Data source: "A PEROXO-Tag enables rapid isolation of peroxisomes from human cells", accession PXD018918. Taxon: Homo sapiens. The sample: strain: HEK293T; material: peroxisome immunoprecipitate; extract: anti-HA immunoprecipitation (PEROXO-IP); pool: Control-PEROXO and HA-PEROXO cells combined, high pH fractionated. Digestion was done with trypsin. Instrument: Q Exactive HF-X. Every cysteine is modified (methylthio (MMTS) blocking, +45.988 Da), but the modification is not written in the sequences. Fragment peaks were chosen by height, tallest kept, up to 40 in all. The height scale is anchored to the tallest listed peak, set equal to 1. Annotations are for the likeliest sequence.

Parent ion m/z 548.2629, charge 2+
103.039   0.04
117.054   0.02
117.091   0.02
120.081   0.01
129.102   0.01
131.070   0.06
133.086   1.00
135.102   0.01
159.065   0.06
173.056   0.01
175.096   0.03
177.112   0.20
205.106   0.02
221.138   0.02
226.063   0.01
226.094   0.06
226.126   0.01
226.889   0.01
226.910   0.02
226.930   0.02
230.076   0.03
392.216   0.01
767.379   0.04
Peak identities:
y4: 392.22
y7: 767.38
b2: 173.06
b3: 230.08
y1-H2O: 129.10
Interpretation: DGGVCLLSGTK
Estimated probability: 0.90
Next best: none close
Formula: C44H78N12O16S2 | Precursor error: +1.1 ppm | Intensity explained: 6% | Cleavages seen: 4 of 10 | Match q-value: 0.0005 | Protein: Cation-independent mannose-6-phosphate receptor (IGF2R, P11717) | Neutral mass: 1094.511 Da | Order not shown by the fragments: D1-G2, C5-L7, S8-K11